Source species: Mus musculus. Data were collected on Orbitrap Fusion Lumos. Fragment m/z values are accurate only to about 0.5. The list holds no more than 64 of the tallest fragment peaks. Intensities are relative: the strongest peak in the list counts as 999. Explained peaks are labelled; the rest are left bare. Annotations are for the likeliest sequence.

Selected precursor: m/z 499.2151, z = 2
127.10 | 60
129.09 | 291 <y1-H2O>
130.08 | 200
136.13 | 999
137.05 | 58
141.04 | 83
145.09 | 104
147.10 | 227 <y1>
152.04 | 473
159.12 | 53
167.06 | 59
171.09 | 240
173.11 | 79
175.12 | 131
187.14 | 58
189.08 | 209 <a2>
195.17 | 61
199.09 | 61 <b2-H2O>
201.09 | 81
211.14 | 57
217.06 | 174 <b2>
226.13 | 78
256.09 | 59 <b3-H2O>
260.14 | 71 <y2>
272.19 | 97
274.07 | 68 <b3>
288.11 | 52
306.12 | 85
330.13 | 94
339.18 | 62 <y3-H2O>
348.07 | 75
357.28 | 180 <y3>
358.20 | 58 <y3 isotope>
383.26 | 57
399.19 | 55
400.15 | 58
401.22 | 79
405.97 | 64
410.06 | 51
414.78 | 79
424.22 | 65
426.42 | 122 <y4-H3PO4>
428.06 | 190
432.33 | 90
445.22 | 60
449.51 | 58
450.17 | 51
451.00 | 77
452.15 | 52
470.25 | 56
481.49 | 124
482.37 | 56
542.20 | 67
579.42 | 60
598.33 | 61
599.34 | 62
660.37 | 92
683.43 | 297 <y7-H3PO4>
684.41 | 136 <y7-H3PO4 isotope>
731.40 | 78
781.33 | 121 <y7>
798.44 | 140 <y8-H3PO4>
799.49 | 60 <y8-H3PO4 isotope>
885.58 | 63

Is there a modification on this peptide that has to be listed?
Yes; phosphorylation on S6.

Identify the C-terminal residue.
Lysine, symbol K.

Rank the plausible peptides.
1) TDGEAS(+79.97)PLK, 0.99

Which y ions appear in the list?
y1, y2, y3 and y7.

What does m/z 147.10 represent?
The ion y1 gives the peak at m/z 147.10; it corresponds to the last residue (K), charge 1+.